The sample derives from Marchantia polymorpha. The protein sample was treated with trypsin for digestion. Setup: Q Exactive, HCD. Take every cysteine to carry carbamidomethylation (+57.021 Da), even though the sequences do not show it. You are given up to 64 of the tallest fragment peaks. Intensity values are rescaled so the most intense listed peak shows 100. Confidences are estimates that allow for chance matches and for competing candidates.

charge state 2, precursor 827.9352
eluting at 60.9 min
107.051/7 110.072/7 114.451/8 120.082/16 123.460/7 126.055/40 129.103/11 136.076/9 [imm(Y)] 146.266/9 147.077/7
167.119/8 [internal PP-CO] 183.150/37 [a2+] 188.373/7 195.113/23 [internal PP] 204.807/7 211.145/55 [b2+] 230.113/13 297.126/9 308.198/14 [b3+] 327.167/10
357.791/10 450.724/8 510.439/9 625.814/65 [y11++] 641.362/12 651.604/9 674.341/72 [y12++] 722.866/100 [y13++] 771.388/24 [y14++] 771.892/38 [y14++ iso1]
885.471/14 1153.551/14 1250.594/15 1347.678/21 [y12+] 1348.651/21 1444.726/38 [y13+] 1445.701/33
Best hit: LPPPPPGSSQPVYRY
Match confidence: probable, 90%
Theoretical neutral mass: 1653.8515 Da | Error: +2.6 ppm | Explained intensity: 63% | Cleavages seen: 4 of 14 | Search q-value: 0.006 | Species: Marchantia polymorpha | Measured neutral mass: 1653.856 Da | Order not fixed by the main ion series: P5-Y15